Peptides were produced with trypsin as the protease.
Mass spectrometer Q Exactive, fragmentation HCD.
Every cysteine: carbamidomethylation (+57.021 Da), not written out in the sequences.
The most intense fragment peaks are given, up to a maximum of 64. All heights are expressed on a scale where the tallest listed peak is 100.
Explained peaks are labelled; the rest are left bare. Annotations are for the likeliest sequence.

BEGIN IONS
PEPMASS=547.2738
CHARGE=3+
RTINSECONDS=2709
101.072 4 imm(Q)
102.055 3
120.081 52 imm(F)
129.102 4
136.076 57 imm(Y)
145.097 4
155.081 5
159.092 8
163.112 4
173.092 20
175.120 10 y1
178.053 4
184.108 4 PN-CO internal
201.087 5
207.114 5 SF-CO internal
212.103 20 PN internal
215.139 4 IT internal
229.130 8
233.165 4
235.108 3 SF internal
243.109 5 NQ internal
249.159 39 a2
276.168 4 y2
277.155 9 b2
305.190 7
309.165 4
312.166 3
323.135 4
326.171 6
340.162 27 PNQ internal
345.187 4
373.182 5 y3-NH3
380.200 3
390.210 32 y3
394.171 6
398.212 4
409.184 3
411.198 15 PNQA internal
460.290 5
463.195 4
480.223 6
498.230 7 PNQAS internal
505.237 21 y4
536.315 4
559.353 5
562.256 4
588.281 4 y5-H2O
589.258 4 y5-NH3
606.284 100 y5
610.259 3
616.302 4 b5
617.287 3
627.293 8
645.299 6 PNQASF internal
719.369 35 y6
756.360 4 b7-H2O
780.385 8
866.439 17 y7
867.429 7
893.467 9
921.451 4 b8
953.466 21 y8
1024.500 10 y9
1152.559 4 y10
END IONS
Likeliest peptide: LYPNQASFITDNTR
Certainty: 0.99
Elemental formula: C72H110N20O24
Share of listed intensity explained: 75%
Bond coverage: 11 of 13
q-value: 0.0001
Observed mass: 1638.800 Da
Stretches of unproven order: L1-Y2, P3-N4